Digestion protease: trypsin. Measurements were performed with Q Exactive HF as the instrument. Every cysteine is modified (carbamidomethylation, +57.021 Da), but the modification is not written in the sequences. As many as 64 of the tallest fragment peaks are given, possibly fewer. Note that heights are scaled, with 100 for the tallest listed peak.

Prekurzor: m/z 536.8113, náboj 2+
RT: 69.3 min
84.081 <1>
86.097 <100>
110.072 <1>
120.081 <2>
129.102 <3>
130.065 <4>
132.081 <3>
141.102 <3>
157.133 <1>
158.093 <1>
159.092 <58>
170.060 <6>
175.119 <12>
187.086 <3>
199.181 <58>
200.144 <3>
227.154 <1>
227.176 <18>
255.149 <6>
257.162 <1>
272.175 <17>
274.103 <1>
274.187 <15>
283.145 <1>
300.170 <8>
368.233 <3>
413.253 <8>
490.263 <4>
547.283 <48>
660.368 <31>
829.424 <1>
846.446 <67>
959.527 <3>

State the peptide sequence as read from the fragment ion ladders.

The precursor sits at m/z 536.8113 with charge 2+, so the neutral mass is 1071.608 Da.

y ladder (C-terminus first), start = water + proton (19.018):
y1 175.119: +156.101 = R
y2 274.187: +99.068 = V
y4 490.263: +216.076 = possibly D + T, or E + S (order not shown)
y5 547.283: +57.020 = G
y6 660.368: +113.085 = L/I
y7 846.446: +186.078 = W
y8 959.527: +113.081 = L/I
The whole peptide (MH+) lies 113.09 above the last y ion, matching L/I

Starting from a proton (1.007), the b series reads from the N-terminus:
b2 227.176: +226.169 = perhaps L/I + L/I
b3 413.253: +186.077 = W

What the steps support is LLWLG[216.076 Da]VR; they leave the rest open. L is written for L/I.

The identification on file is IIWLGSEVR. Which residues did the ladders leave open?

216.076 = SE (calculated 216.075)
The whole peptide comes to 1071.608 Da, against 1071.608 measured.

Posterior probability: 0.99
Assignments:
m/z 175.119: y1
m/z 274.187: y2
m/z 490.263: y4
m/z 547.283: y5
m/z 660.368: y6
m/z 846.446: y7
m/z 959.527: y8
m/z 227.176: b2
m/z 413.253: b3
m/z 158.093: y1-NH3
m/z 257.162: y2-NH3
m/z 829.424: y7-NH3
m/z 199.181: a2
m/z 272.175: IW-CO internal
m/z 274.103: GSE internal
m/z 300.170: IW internal
m/z 86.097: L/I immonium
m/z 159.092: W immonium